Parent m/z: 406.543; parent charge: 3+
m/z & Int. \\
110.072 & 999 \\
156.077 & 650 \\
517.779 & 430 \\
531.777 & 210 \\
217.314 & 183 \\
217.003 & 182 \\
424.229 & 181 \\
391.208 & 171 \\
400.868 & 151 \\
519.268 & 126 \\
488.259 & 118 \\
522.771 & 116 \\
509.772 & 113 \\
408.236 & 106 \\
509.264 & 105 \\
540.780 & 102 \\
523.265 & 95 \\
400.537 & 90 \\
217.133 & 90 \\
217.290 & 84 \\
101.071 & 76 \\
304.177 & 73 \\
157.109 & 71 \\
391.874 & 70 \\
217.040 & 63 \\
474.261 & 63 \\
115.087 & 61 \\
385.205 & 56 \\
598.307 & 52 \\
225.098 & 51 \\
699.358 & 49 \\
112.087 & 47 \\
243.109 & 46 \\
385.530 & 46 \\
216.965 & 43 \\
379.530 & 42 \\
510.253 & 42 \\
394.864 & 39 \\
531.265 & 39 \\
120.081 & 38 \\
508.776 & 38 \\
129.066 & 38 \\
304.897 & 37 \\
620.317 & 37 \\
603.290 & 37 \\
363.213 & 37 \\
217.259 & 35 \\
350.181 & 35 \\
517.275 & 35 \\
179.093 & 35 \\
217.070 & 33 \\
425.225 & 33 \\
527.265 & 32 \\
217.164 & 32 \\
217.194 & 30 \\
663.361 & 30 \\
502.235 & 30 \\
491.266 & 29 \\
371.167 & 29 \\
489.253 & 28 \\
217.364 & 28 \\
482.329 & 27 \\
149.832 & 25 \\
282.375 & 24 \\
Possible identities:
  RFSQTARQSH (confidence 0.99)
Molecular formula: C50H80N20O16; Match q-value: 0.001; Protein: Pyruvate kinase (HERILL_LOCUS7811, A0A7R8UQ63); Residues: 492-501; Organism: Hermetia illucens; Measured neutral mass: 1216.607 Da; Order taken from the database: none
Labelled peaks: imm Q = 101.071; imm H = 110.072; imm R-NH3 = 112.087; imm F = 120.081; y1 = 156.077; y2-H2O = 225.098; y2 = 243.109; b2 = 304.177; y6++ = 350.181; a3 = 363.213; y3 = 371.167; b3 = 391.208; p-H2O+++ = 400.537; p-NH3+++ = 400.868; b7++ = 424.229; b8++ = 488.259; b4-NH3 = 502.235; y4-H2O = 509.264; b4 = 519.268; b9-H2O++ = 522.771; b9-NH3++ = 523.265; y4 = 527.265; y9++ = 531.265; b9++ = 531.777; y5 = 598.307; b5-NH3 = 603.290; b5 = 620.317; y6 = 699.358

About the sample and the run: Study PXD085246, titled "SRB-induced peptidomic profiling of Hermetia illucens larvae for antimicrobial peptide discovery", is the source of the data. Species of origin: Hermetia illucens. There was no protease digestion in this experiment. How were the spectra acquired? On Q Exactive HF-X, using HCD.